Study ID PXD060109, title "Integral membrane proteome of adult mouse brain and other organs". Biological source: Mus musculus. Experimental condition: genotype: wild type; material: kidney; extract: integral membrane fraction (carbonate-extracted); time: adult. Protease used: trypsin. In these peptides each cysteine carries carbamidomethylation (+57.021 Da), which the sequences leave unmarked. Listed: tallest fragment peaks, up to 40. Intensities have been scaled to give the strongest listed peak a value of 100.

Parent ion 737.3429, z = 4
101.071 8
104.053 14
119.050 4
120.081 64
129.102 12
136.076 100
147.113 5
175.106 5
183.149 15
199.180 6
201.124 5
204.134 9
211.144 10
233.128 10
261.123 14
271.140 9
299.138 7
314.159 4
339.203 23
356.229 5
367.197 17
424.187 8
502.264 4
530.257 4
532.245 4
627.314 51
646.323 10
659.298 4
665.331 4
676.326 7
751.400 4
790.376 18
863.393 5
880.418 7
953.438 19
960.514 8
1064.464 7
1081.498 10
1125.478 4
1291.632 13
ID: VGNIEYFGMGGYYGFPLQYYPYYGK, 0.99
Modifications: none; Elemental formula: C145H188N28O37S; Mass error: +0.5 ppm; Protein match: Sodium/potassium-transporting ATPase subunit beta-1 (Atp1b1, P14094); Protein positions: 225-249; Species: Mus musculus; Precursor neutral mass: 2945.342 Da; Order not fixed by the main ion series: V1-N3, I4-Y6, F7-G8, M9-F15, P16-L17
Peak labels: imm Q = 101.071, imm M = 104.053, imm F = 120.081, a2 = 129.102, imm Y = 136.076, y1 = 147.113, internal-PL-CO = 183.149, y2 = 204.134, internal-PL = 211.144, internal-YP-CO = 233.128, internal-YP = 261.123, b3 = 271.140, y5²⁺ = 314.159, internal-PLQ = 339.203, y3 = 367.197, internal-YYP = 424.187, internal-PLQY = 502.264, y4 = 530.257, y5 = 627.314, y10²⁺ = 646.323, b6-NH3 = 659.298, internal-PLQYY = 665.331, b6 = 676.326, y6 = 790.376, b8-NH3 = 863.393, b8 = 880.418, y7 = 953.438, y8-NH3 = 1064.464, y8 = 1081.498, y10 = 1291.632